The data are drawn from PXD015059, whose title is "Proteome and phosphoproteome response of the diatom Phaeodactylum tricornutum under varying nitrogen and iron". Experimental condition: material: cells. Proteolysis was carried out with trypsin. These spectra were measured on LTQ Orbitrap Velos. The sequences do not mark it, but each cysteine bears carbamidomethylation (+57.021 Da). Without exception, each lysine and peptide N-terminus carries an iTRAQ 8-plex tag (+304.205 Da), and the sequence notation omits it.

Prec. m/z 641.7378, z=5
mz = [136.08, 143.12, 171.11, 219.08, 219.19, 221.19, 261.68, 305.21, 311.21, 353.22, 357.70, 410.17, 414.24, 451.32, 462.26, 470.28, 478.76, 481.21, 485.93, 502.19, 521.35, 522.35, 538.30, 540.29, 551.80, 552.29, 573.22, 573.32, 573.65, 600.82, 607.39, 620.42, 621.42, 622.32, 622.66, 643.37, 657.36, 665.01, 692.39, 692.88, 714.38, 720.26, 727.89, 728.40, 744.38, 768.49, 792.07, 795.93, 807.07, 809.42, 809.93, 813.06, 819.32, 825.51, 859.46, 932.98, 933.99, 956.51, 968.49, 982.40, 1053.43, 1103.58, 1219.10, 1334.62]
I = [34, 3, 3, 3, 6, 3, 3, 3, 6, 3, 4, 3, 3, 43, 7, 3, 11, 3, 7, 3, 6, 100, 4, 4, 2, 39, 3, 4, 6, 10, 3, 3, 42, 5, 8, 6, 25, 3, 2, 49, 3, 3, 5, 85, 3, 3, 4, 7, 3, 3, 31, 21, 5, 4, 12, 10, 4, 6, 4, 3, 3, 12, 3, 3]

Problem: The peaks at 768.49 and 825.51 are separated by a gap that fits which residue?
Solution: The gap amounts to 57.02; the matching residue is glycine (G) at residue mass 57.02.

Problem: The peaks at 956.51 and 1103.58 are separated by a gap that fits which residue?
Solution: The gap amounts to 147.07; the matching residue is phenylalanine (F) at residue mass 147.07.

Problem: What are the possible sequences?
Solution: NTGHLEFPLAAYVM[Oxidation]AGSADNGFVAK (very strong, 99%)

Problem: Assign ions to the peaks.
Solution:
m/z 136.08: imm(Y)
m/z 143.12: internal VA-CO
m/z 171.11: internal VA
m/z 219.08: internal M[Oxidation]A
m/z 261.68: y2++
m/z 305.21: whole tag
m/z 311.21: y3++
m/z 353.22: internal PLAA
m/z 357.70: b4++
m/z 410.17: internal YVM[Oxidation]
m/z 414.24: b5++
m/z 451.32: y1
m/z 470.28: y6++
m/z 478.76: b6++
m/z 481.21: internal AYVM[Oxidation]
m/z 522.35: y2
m/z 552.29: b7++
m/z 600.82: b8++
m/z 621.42: y3
m/z 657.36: b9++
m/z 692.88: b10++
m/z 714.38: b4
m/z 728.40: b11++
m/z 744.38: y12++
m/z 768.49: y4
m/z 809.93: b12++
m/z 825.51: y5
m/z 859.46: b13++
m/z 932.98: b14++
m/z 956.51: b6
m/z 968.49: b15++
m/z 1103.58: b7
m/z 1219.10: b21++

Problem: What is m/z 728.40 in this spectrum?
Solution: m/z 728.40, ion b11++, the first 11 residues (NTGHLEFPLAA), charge 2+.

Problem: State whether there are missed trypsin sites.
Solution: Zero.